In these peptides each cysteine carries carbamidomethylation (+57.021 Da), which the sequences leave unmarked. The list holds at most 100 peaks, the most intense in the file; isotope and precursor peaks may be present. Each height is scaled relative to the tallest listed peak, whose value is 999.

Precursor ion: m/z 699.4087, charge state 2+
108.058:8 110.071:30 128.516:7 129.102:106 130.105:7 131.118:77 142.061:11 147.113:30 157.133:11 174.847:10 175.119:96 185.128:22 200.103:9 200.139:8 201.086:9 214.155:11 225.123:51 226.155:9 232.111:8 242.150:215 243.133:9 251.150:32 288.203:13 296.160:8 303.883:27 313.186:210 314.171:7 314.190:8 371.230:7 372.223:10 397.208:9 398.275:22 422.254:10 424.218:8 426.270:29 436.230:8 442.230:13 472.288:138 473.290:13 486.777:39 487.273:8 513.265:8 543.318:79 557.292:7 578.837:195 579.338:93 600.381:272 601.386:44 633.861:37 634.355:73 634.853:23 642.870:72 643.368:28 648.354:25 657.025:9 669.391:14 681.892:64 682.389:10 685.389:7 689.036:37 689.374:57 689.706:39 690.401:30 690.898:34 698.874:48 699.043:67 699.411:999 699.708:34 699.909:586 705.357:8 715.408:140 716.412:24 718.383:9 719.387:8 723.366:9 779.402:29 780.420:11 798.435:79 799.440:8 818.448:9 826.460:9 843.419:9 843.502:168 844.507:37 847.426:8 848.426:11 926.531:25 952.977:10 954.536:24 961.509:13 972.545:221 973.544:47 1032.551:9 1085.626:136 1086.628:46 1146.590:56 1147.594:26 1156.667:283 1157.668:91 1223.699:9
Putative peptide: LQALEKDKPSLR (99%)
Mods: none
Calculated mass: 1396.8038 Da
Precursor error: -0.7 ppm
Share of listed intensity explained: 82%
From protein: Ribonuclease inhibitor (RNH1, P13489)
Location: 447-458
Species: Homo sapiens
Residues whose order the peaks leave open: P9-S10
Peak assignments: 157.133 [int(AL-CO)] | 175.119 [y1] | 185.128 [int(AL)] | 200.103 [int(QA)] | 214.155 [a2] | 225.123 [b2-NH3] | 226.155 [int(KP)] | 242.150 [b2] | 243.133 [int(LE)] | 288.203 [y2] | 296.160 [b3-NH3] | 313.186 [b3] | 314.171 [int(ALE)] | 314.190 [b3+i] | 371.230 [int(LEK)] | 372.223 [int(KDK)] | 398.275 [a4] | 422.254 [y7^2] | 426.270 [b4] | 442.230 [int(QALE)] | 472.288 [y4] | 473.290 [y4+i] | 486.777 [y8^2] | 543.318 [y9^2] | 578.837 [y10^2] | 579.338 [y10^2+i] | 600.381 [y5] | 601.386 [y5+i] | 633.861 [y11-H2O^2] | 634.355 [y11-NH3^2] | 634.853 [y11-NH3^2+i] | 642.870 [y11^2] | 643.368 [y11^2+i] | 690.401 [precursor-H2O^2] | 690.898 [precursor-NH3^2] | 699.411 [precursor^2] | 699.909 [precursor^2+i] | 715.408 [y6] | 716.412 [y6+i] | 780.420 [b7-H2O] | 798.435 [b7] | 799.440 [b7+i] | 843.502 [y7] | 844.507 [y7+i] | 926.531 [b8] | 954.536 [y8-H2O] | 972.545 [y8] | 973.544 [y8+i] | 1085.626 [y9] | 1086.628 [y9+i] | 1156.667 [y10] | 1157.668 [y10+i] | 1223.699 [b11]

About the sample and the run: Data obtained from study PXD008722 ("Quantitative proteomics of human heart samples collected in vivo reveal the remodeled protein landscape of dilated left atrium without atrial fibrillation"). Source species: Homo sapiens. Sample conditions: material: right atrium biopsy; clinical group: mitral valve regurgitation; fraction: 8. The peptides come from proteins digested with trypsin. Precursors were fragmented using HCD; instrument: Q Exactive.